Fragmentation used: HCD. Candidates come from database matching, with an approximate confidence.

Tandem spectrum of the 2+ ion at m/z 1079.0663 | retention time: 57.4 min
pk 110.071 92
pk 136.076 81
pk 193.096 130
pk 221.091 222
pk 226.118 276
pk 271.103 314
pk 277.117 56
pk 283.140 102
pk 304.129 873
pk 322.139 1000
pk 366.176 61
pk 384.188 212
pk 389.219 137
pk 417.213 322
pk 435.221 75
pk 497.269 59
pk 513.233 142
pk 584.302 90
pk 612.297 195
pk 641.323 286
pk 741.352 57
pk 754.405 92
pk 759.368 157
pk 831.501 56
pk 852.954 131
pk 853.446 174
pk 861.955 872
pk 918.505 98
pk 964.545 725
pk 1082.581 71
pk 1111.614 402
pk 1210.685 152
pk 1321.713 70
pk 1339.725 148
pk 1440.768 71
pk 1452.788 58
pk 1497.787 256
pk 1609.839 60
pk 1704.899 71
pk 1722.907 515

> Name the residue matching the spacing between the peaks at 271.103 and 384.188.
The spacing comes out at 113.085. That corresponds to leucine or isoleucine (L/I), residue mass 113.084.

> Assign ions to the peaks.
271.10 y2 +HD, 384.19 y3 +L, 497.27 y4 +I, 584.30 y5 +S, 641.32 y6 +G, 754.41 y7 +L, 964.55 y9 +PL, 1111.61 y10 +F, 1210.69 y11 +V, 1339.73 y12 +E, 1440.77 y13 +T, 1497.79 y14 +G, 1722.91 y16 +PQ, 861.96 y16++, 918.51 y17++ +L, 221.09 b2 +GY, 322.14 b3 +T, 435.22 b4 +L, 366.18 y3-H2O, 1321.71 y12-H2O, 1704.90 y16-H2O, 852.95 y16-H2O++, 853.45 y16-NH3++, 304.13 b3-H2O, 417.21 b4-H2O, 193.10 a2, 226.12 int(PQ), 283.14 int(PQG), 513.23 int(PQGTE), 612.30 int(PQGTEV), 110.07 immonium H, 136.08 immonium Y

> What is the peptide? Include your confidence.
GYTLPQGTEVFPLLGSILHD (99%)

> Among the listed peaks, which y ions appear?
y2, y3, y4, y5, y6, y7, y9, y10, y11, y12, y13, y14, y16 and y17.